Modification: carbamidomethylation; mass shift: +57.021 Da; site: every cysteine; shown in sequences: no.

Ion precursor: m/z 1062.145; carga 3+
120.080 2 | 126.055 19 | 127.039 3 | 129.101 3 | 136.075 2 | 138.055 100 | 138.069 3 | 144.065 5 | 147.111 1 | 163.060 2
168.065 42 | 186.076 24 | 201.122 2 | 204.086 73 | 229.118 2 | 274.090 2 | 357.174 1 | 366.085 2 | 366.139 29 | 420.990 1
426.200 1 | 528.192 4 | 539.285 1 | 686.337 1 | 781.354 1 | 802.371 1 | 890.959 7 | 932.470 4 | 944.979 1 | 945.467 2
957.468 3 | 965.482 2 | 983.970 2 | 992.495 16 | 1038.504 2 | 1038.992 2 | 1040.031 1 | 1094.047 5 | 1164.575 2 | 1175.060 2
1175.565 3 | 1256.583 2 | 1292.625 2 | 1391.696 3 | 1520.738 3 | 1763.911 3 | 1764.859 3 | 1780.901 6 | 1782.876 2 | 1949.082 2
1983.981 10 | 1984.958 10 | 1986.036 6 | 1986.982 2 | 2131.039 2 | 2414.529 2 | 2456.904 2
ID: DLQSLEDILHQVENK with an N-glycan of about 1404 Da, composition not settled
Confidence in the match: 90%
Peak assignments: 138.055 = HexNAc fragment oxonium, 204.086 = HexNAc oxonium, 168.065 = HexNAc-2H2O oxonium, 366.139 = HexHexNAc oxonium, 186.076 = HexNAc-H2O oxonium, 992.495 = Y1++, 1983.981 = Y1+, 890.959 = Y0++, 1780.901 = Y0+, 1094.047 = Y2++, 144.065 = HexNAc fragment oxonium, 528.192 = Hex2HexNAc oxonium, 1175.565 = Y3++ isotope, 1391.696 = b12+, 129.101 = y1-H2O+, 1520.738 = b13+, 1175.060 = Y3++, 1292.625 = b11+, 229.118 = b2+, 201.122 = a2+, 1164.575 = b10+, 686.337 = b6+, 426.200 = b4-H2O+, 147.111 = y1+, 357.174 = b3+, 539.285 = b5-H2O+

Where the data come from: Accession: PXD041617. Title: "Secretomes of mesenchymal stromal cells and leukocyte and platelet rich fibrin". Sample: Homo sapiens. Experimental condition: material: L-PRF conditioned medium; extract: conditioned medium, 3 kDa ultrafiltration. Proteins were proteolysed with trypsin. Measured on LTQ Orbitrap Elite (HCD).